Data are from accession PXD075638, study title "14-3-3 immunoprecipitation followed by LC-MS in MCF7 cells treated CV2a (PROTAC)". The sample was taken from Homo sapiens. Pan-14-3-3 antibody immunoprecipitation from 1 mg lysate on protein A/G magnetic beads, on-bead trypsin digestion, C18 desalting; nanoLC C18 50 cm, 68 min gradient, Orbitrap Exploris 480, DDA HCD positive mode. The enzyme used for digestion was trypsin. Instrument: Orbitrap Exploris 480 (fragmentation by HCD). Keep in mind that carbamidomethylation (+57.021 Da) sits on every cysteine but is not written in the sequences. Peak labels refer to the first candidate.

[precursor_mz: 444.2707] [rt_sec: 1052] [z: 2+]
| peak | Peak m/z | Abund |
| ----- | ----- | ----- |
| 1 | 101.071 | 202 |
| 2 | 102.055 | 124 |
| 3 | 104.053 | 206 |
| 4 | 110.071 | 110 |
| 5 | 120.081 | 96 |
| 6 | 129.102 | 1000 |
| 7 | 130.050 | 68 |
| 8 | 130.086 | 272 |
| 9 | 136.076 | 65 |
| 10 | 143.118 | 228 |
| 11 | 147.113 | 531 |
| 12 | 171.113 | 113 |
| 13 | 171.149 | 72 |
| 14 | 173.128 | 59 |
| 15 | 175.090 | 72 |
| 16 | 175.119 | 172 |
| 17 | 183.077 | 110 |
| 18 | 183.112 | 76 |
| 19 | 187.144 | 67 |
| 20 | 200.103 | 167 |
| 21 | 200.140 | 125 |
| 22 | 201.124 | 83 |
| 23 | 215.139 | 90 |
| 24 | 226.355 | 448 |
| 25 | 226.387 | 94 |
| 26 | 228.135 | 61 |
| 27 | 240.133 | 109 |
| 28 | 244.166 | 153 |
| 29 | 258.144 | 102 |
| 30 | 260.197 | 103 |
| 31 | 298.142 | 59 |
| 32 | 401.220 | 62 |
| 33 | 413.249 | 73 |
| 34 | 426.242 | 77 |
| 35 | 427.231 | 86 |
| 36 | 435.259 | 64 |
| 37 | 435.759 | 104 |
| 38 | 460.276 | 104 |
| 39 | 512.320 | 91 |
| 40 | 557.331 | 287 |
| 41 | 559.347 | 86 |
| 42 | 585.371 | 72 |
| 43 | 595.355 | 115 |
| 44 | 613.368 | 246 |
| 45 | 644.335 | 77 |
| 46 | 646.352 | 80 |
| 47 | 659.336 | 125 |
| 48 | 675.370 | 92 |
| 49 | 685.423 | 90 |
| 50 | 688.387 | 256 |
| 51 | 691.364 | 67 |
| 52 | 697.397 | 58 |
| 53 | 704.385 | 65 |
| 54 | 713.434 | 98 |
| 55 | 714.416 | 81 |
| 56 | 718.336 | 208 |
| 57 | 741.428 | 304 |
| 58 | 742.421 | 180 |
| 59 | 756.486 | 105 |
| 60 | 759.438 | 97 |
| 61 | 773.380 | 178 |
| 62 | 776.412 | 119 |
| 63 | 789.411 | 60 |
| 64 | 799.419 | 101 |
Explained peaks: y(1) +K at 147.113; y(7) at 759.438; b(2) +KA at 200.140; b(5) +QAL at 512.320; b(6) +T at 613.368; b(7) +Q at 741.428; y(1)-18 at 129.102; y(1)-17 at 130.086; y(2)-17 at 258.144; b(2)-17 at 183.112; b(6)-18 at 595.355; a(6) at 585.371; a(7) at 713.434; precursor-17^2 at 435.759; imm(Q) at 101.071
Best candidate: KAQALTQK [60%]; or KALDKGQK [40%]
The fragments do not clearly separate these candidates.
Observed mass: 886.527 Da